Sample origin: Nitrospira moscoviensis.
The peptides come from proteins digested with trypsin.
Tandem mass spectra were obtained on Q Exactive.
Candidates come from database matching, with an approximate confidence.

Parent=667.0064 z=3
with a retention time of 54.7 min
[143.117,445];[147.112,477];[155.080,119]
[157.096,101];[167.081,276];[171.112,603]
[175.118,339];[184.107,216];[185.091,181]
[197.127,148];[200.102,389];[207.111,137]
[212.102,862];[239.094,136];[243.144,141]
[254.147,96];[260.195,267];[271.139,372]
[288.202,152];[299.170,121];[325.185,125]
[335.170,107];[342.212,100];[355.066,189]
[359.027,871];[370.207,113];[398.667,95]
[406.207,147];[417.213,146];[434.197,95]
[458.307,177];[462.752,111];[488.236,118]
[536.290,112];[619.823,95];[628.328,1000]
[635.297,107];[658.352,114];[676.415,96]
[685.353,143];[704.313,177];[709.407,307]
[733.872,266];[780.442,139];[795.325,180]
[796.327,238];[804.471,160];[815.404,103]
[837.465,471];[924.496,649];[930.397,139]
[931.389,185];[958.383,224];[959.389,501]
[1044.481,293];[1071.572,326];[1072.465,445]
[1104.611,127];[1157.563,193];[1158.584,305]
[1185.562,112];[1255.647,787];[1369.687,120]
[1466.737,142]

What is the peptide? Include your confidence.
VAAGAYPNPSFSGAGGHGILR - firm, 99%

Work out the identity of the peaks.
143.117  a2
157.096  int. PS-CO
167.081  int. PS-H2O
171.112  b2
175.118  y1
184.107  int. PN-CO
185.091  int. PS
200.102  int. AAG
212.102  int. PN
271.139  int. AAGA
288.202  y2
299.170  b4
342.212  a5
370.207  b5
458.307  y4
462.752  y10^2
536.290  y11^2
628.328  y13^2
685.353  y14^2
709.407  y7
733.872  y15^2
780.442  y8
815.404  y16^2
837.465  y9
924.496  y10
1071.572  y11
1255.647  y13
1369.687  y14
1466.737  y15